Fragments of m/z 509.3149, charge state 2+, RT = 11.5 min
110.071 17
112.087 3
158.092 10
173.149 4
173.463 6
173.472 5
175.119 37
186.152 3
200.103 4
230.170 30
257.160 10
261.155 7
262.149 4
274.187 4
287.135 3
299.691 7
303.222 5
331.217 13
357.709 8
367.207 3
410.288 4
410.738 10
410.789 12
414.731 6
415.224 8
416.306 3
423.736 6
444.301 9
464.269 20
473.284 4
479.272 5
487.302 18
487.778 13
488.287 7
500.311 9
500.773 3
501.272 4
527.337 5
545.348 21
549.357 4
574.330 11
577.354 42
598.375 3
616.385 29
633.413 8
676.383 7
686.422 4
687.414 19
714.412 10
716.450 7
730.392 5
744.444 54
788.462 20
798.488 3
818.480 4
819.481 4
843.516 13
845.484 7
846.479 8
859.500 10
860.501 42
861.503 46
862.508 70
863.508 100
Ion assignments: 112.087 imm(R-NH3); 158.092 y1-NH3; 175.119 y1; 230.170 whole tag; 257.160 y2-NH3; 274.187 y2; 303.222 a1; 331.217 b1; 416.306 a2; 444.301 b2; 473.284 y4; 500.311 precursor-H2O++; 527.337 b3-H2O; 545.348 b3; 574.330 y5; 598.375 b4-H2O; 616.385 b4; 687.414 y6; 716.450 a5; 744.444 b5; 843.516 b6
Possible sequences:
* (tmt)-TITAQVR (confidence 99%)
Mods: a TMT 6/10/11-plex tag on the N-terminus
Theoretical neutral mass: 1016.6181 Da
Share of listed intensity explained: 34%
From protein: Aldehyde-forming enzyme-like protein (CTHT_0050960, G0SD93)
Location: 240-246
Species: Chaetomium thermophilum

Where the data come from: The biological material was derived from Thermochaetoides thermophila. Experimental condition: strain: CGMCC 3.17990; material: mycelium; medium: CCM medium; time: 3 days growth; temperature: 30, 50 and 55 °C mixed in one TMT set; fraction: 1. The protease here was trypsin. Mass spectrometer Q Exactive Plus, fragmentation HCD.